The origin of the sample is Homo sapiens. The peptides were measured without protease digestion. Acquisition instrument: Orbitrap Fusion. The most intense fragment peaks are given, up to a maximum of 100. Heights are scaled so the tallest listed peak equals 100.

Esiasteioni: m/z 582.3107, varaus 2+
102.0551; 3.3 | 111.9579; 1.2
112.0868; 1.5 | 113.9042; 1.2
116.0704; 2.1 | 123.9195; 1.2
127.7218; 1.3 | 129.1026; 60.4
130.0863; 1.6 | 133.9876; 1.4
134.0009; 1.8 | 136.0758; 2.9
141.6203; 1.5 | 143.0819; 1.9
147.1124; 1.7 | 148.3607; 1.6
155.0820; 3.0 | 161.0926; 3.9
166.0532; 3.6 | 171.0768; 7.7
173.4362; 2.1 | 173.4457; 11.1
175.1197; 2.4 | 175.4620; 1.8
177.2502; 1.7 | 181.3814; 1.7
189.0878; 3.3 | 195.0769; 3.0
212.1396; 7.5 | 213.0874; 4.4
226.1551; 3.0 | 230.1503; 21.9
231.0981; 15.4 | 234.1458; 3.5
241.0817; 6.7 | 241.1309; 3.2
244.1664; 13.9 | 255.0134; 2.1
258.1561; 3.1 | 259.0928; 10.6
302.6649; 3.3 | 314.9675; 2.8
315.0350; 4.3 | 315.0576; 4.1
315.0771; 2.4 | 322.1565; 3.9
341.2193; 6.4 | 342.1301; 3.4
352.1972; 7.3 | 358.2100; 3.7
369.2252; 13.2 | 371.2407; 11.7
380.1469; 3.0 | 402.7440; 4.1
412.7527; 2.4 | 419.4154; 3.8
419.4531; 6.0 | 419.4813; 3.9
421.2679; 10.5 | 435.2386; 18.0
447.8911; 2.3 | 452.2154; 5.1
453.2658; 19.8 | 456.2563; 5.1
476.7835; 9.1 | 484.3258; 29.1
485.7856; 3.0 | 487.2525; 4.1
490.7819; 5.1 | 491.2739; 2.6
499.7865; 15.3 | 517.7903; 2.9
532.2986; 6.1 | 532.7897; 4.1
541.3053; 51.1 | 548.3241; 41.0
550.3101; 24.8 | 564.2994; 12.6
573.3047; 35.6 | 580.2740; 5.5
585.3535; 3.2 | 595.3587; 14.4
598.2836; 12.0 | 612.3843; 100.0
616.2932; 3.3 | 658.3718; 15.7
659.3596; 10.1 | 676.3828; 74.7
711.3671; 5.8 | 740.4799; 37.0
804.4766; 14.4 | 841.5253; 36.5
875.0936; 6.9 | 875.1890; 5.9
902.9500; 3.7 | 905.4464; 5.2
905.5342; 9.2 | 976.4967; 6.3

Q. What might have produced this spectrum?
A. EETKQILRM(+15.99), probability 0.99

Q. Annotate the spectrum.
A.
mz,ion
166.05,y1
322.16,y2
435.24,y3
548.32,y4
676.38,y5
804.48,y6
402.74,y6++
905.53,y7
453.27,y7++
517.79,y8++
259.09,b2
616.29,b5
499.79,b8++
258.16,y2-CH4SO
371.24,y3-CH4SO
484.33,y4-CH4SO
612.38,y5-CH4SO
659.36,y5-NH3
740.48,y6-CH4SO
841.53,y7-CH4SO
421.27,y7-CH4SO++
485.79,y8-CH4SO++
241.08,b2-H2O
342.13,b3-H2O
598.28,b5-H2O
711.37,b6-H2O
490.78,b8-H2O++
491.27,b8-NH3++
102.06,a1
231.10,a2
550.31,p-CH4SO++
573.30,p-H2O++
358.21,int. TKQ
487.25,int. ETKQ
112.09,imm R-NH3

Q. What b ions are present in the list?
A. b2, b5 and b8.